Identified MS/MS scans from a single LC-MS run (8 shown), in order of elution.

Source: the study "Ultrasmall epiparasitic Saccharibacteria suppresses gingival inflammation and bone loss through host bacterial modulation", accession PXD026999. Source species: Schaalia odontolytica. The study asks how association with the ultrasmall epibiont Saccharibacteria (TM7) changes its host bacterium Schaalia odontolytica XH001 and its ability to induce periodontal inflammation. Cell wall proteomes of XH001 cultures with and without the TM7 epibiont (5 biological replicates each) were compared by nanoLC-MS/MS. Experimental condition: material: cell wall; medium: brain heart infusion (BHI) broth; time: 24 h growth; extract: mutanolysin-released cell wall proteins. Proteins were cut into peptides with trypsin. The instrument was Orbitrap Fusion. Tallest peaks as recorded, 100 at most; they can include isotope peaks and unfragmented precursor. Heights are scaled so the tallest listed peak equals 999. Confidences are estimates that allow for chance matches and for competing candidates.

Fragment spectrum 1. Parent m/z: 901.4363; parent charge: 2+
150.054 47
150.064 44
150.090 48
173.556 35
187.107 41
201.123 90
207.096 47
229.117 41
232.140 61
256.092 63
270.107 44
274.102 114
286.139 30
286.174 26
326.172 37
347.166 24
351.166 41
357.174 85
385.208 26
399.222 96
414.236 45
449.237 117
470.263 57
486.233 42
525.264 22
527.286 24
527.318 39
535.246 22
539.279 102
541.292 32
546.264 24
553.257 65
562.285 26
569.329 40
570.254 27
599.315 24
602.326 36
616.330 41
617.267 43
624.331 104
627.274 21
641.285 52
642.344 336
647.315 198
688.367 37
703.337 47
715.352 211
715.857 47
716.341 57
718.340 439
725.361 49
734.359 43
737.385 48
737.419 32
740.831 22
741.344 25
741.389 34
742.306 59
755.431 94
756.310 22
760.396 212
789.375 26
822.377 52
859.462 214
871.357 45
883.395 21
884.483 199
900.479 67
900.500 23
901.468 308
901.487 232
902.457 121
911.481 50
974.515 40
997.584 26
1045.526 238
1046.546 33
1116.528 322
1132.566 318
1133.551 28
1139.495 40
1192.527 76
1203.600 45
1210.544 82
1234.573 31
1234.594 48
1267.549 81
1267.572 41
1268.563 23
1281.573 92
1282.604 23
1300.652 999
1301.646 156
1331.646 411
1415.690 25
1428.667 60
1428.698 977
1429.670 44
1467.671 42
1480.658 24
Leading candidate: EVGTDPASGEVITAQN[+0.9840]GR
P(correct): 98%
Theoretical neutral mass: 1800.8490 Da; Mass error: +5.0 ppm; Measured neutral mass: 1800.858 Da; Stretches of unproven order: E1-V2, G9-E10, A14-Q15, G17-R18
Assignments: 201.12 a2 | 229.12 b2 | 232.14 y2 | 256.09 int. GTD-H2O | 274.10 int. GTD | 286.14 b3 | 286.17 int. ITA | 347.17 y3 | 399.22 int. GEVI | 414.24 int. ITAQ | 546.26 y5 | 647.32 y6 | 760.40 y7 | 859.46 y8 | 1045.53 y10 | 1132.57 y11 | 1203.60 y12 | 1300.65 y13 | 1301.65 y13 M+1 | 1415.69 y14

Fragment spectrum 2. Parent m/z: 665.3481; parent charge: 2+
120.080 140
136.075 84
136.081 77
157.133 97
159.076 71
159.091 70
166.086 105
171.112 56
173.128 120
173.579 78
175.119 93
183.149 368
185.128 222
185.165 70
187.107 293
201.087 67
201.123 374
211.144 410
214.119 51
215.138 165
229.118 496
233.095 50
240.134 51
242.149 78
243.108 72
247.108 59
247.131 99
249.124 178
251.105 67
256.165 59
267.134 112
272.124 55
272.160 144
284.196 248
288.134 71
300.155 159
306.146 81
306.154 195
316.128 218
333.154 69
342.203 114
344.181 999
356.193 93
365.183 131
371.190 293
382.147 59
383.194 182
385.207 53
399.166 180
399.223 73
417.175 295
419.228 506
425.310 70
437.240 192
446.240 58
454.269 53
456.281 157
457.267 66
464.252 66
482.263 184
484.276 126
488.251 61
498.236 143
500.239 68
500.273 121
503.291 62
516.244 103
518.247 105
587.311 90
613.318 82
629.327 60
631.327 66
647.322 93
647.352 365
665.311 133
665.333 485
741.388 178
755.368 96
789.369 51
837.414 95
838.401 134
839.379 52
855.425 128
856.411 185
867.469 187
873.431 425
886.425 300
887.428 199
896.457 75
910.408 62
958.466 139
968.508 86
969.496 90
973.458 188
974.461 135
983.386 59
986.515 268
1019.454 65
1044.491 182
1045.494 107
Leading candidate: LTTSDLNQLPLD
P(correct): 99%
Theoretical neutral mass: 1328.6824 Da; Mass error: -0.5 ppm; Measured neutral mass: 1328.682 Da; Stretches of unproven order: L1-T2, T3-D5, N7-Q8, L11-D12
Assignments: 215.14 b2 | 229.12 y2-H2O | 247.13 y2 | 344.18 y3 | 356.19 int. LNQ | 385.21 b4-H2O | 457.27 y4 | 500.24 b5-H2O | 518.25 b5 | 613.32 b6-H2O | 631.33 b6 | 855.43 b8-H2O | 856.41 b8-NH3 | 873.43 b8 | 968.51 b9-H2O | 969.50 b9-NH3 | 986.52 b9

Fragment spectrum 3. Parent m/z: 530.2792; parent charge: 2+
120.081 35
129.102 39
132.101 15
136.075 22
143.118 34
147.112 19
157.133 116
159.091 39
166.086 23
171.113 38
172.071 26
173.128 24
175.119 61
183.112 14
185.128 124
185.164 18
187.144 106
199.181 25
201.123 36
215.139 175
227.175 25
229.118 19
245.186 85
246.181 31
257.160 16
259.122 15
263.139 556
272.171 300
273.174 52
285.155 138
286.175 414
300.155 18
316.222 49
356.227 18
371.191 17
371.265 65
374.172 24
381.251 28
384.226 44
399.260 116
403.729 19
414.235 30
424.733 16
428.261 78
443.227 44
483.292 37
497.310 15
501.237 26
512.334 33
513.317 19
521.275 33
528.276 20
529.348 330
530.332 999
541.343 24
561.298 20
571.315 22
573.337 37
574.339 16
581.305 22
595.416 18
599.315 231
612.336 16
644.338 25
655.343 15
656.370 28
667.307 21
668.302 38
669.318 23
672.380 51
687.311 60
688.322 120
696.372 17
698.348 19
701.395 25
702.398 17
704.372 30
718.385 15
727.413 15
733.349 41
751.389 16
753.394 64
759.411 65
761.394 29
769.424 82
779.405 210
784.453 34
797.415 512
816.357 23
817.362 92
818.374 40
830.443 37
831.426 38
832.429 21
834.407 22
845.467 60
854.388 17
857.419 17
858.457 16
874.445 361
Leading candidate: KAVDGGAPTPF
P(correct): 99%
Theoretical neutral mass: 1058.5397 Da; Mass error: +3.9 ppm; Measured neutral mass: 1058.544 Da; Stretches of unproven order: K1-D4
Assignments: 120.08 imm. F | 166.09 y1 | 183.11 b2-NH3 | 263.14 y2 | 414.24 b4 | 443.23 y4-H2O | 521.28 precursor-H2O(2+) | 528.28 b6 | 581.31 b7-H2O | 599.32 b7 | 696.37 b8 | 769.42 a9 | 779.41 b9-H2O | 797.42 b9

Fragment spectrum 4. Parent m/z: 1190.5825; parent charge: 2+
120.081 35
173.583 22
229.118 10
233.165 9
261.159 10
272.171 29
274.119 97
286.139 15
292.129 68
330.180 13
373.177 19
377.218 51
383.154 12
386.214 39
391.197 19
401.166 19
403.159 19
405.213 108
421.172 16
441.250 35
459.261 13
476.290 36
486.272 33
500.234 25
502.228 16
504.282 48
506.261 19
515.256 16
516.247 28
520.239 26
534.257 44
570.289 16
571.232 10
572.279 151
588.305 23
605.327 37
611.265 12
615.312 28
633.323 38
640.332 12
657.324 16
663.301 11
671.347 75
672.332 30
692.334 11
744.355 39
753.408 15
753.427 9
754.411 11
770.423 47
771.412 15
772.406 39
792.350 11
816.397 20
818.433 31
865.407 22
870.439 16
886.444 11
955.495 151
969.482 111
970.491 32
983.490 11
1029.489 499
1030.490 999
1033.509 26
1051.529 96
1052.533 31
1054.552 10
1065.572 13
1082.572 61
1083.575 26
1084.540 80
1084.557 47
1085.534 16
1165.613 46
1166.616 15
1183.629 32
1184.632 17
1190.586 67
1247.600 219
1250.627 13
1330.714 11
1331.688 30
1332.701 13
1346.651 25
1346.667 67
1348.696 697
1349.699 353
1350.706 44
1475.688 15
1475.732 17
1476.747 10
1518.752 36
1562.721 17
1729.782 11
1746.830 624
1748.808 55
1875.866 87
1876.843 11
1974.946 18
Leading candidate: GSFIVEPSSEVYEGQVVGENPR with an M+1 precursor
P(correct): 99%
Theoretical neutral mass: 2378.1390 Da; Measured neutral mass: 2379.150 Da (M+1 peak); Stretches of unproven order: G1-F3, P7-E10, G14-Q15, P21-R22
Assignments: 120.08 imm. F | 272.17 y2 | 274.12 b3-H2O | 286.14 int. VGE | 292.13 b3 | 377.22 a4 | 386.21 y3 | 401.17 int. EPSS | 405.21 b4 | 476.29 a5 | 486.27 b5-H2O | 500.23 int. PSSEV | 504.28 b5 | 515.26 y4 | 572.28 y5 | 605.33 a6 | 615.31 b6-H2O | 633.32 b6 | 663.30 int. PSSEVY | 671.35 y6 | 770.42 y7 | 865.41 y16-NH3(2+) | 955.50 y9 | 1084.54 y10 | 1085.53 y10 M+1 | 1247.60 y11 | 1346.67 y12 | 1746.83 y16 | 1875.87 y17 | 1974.95 y18

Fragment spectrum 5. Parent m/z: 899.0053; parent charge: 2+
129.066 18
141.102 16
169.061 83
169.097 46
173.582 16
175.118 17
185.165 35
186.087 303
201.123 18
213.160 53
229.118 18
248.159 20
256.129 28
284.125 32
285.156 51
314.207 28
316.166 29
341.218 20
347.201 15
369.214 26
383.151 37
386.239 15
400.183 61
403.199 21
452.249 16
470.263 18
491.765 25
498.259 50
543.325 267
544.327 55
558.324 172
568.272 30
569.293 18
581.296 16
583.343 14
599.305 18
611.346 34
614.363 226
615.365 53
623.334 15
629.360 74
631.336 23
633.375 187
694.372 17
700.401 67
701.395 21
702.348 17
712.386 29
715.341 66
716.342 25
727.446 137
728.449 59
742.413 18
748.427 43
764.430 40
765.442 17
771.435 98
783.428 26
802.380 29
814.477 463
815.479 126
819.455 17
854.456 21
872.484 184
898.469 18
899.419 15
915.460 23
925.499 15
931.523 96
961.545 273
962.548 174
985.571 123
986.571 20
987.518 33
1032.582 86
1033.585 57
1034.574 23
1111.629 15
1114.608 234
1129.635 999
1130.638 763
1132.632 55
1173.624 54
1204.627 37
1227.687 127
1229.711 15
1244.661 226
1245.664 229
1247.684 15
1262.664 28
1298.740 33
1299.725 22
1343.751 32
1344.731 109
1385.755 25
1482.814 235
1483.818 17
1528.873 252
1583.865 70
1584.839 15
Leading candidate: LVTPSAIELTAAAPNVTK with an M+1 precursor
P(correct): 90%
Theoretical neutral mass: 1795.0091 Da; Measured neutral mass: 1795.996 Da (M+1 peak); Stretches of unproven order: L1-V2, P14-V16, T17-K18
Assignments: 185.17 a2 | 213.16 b2 | 248.16 y2 | 256.13 int. PSA | 314.21 b3 | 369.21 int. PSAI | 498.26 int. PSAIE | 558.32 y5 | 611.35 y6-H2O | 629.36 y6 | 700.40 y7 | 771.44 y8 | 783.43 y16-H2O(2+) | 872.48 y9 | 985.57 y10 | 986.57 y10 M+1 | 1114.61 y11 | 1227.69 y12 | 1298.74 y13 | 1385.76 y14 | 1482.81 y15 | 1483.82 y15 M+1 | 1583.87 y16

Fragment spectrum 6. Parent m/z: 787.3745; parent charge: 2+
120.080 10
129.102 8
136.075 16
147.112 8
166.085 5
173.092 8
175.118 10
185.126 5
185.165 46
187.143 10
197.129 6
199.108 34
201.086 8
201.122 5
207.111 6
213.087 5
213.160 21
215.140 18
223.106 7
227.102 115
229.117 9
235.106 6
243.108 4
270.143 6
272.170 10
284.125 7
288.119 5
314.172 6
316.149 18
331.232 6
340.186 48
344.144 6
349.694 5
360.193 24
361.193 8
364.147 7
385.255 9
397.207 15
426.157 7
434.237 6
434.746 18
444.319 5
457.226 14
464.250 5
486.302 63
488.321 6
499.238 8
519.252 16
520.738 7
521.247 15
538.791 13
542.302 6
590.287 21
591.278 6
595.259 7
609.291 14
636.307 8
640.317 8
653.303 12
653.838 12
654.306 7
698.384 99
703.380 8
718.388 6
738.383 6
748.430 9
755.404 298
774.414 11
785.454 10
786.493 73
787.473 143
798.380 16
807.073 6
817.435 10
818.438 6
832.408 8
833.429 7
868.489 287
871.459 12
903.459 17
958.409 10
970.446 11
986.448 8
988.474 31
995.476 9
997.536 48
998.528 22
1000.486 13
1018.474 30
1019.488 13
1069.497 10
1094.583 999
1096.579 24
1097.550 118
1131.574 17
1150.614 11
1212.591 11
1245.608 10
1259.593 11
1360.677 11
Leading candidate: EAAGNLDEAIAGWEK
P(correct): 85%
Theoretical neutral mass: 1572.7420 Da; Mass error: -4.8 ppm; Measured neutral mass: 1572.734 Da; Stretches of unproven order: E1-A2, A3-G4, G12-E14
Assignments: 129.10 y1-H2O | 147.11 y1 | 173.09 a2 | 201.09 b2 | 426.16 b5-NH3 | 519.25 y4 | 590.29 y5 | 703.38 y6 | 774.41 y7 | 903.46 y8 | 1000.49 y9-H2O | 1018.47 y9 | 1131.57 y10 | 1245.61 y11

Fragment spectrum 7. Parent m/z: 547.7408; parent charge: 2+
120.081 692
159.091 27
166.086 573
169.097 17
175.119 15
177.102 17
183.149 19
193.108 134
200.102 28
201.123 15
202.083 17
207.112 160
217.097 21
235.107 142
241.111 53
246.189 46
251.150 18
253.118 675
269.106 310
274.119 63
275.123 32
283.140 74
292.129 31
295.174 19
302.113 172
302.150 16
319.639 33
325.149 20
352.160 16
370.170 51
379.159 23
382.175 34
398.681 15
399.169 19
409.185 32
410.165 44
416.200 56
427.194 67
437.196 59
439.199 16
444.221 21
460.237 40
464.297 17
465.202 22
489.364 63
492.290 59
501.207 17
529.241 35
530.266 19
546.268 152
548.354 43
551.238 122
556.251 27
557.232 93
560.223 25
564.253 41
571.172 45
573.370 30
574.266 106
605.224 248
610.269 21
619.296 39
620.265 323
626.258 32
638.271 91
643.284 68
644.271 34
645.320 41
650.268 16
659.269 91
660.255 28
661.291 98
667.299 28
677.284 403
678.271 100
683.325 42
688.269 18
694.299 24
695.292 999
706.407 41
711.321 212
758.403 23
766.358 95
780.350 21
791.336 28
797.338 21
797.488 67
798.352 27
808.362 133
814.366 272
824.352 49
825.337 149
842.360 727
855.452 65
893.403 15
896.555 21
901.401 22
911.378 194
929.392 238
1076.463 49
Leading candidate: HMPANSGFSF
P(correct): 99%
Theoretical neutral mass: 1093.4651 Da; Mass error: +1.8 ppm; Measured neutral mass: 1093.467 Da; Stretches of unproven order: H1-M2, P3-A4
Assignments: 120.08 imm. F | 166.09 y1 | 169.10 int. PA | 202.08 int. NS | 235.11 y2-H2O | 241.11 a2 | 253.12 y2 | 269.11 b2 | 274.12 int. SGF-H2O | 283.14 int. PAN | 292.13 int. SGF | 319.64 b6(2+) | 370.17 int. PANS | 379.16 int. SGFS | 382.18 y3-H2O | 427.19 int. PANSG | 437.20 b4 | 439.20 y4-H2O | 465.20 b9(2+) | 551.24 b5 | 620.27 b6-H2O | 638.27 b6 | 667.30 a7 | 677.28 b7-H2O | 678.27 b7-NH3 | 695.29 b7 | 808.36 y8-H2O | 814.37 a8 | 824.35 b8-H2O | 825.34 b8-NH3 | 842.36 b8 | 901.40 a9 | 911.38 b9-H2O | 929.39 b9

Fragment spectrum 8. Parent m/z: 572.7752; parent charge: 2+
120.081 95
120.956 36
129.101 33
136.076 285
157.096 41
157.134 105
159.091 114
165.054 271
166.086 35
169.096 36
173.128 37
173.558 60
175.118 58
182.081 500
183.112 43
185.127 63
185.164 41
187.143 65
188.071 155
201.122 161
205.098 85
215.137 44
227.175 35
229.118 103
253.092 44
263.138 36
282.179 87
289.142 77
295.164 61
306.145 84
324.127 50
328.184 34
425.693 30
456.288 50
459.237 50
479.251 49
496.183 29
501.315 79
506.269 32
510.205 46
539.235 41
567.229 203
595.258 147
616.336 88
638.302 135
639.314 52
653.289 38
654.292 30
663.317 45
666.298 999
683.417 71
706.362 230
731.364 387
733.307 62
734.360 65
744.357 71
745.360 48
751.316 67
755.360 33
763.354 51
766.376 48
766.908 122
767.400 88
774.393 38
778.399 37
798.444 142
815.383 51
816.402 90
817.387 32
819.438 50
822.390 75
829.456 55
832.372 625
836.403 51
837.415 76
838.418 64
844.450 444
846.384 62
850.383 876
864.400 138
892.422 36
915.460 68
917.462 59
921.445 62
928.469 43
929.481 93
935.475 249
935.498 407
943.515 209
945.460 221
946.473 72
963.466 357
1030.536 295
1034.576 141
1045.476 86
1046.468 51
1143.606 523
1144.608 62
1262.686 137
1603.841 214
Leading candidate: VGWDHAPSIY
P(correct): 99%
Theoretical neutral mass: 1143.5349 Da; Mass error: +0.8 ppm; Measured neutral mass: 1143.536 Da; Stretches of unproven order: W3-H5
Assignments: 129.10 a2 | 136.08 imm. Y | 157.10 b2 | 159.09 imm. W | 182.08 y1 | 295.16 y2 | 324.13 int. DHA | 425.69 b8(2+) | 479.25 y4 | 510.21 int. WDHA | 595.26 b5 | 638.30 a6 | 666.30 b6 | 763.35 b7 | 822.39 a8 | 832.37 b8-H2O | 850.38 b8 | 935.48 a9 | 945.46 b9-H2O | 963.47 b9 | 1045.48 y9